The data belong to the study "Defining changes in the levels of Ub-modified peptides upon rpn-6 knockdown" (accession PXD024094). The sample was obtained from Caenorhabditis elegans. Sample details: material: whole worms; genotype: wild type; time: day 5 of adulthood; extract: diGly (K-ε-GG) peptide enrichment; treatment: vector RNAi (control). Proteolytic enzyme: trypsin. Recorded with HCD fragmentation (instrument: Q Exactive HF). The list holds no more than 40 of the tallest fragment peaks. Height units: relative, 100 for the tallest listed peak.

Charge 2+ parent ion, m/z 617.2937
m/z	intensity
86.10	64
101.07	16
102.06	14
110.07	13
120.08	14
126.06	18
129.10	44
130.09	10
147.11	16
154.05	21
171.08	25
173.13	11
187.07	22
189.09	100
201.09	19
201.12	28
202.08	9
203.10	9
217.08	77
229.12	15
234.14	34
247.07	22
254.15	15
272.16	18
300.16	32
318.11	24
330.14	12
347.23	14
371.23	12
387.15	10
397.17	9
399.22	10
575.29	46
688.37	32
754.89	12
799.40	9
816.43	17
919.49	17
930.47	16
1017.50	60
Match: SESNQIC[Nethylmaleimide]LSK
ID confidence: 0.99
PTMs: N-ethylmaleimide on C7
Chemical formula: C50H84N14O20S
Calculated monoisotopic mass: 1232.5707 Da
Backbone bonds with an ion: 8 of 9
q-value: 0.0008
Neutral mass: 1232.573 Da
Order taken from the database: S1-E2
What each peak is: imm. L/I (86.10), imm. Q (101.07), imm. E (102.06), y1-H2O (129.10), y1-NH3 (130.09), y1 (147.11), int. LS-CO (173.13), a2 (189.09), int. LS (201.12), int. SN (202.08), b2 (217.08), y2 (234.14), int. SNQ (330.14), y3 (347.23), y4 (575.29), y5 (688.37), y6-NH3 (799.40), y6 (816.43), y7 (930.47), y8 (1017.50)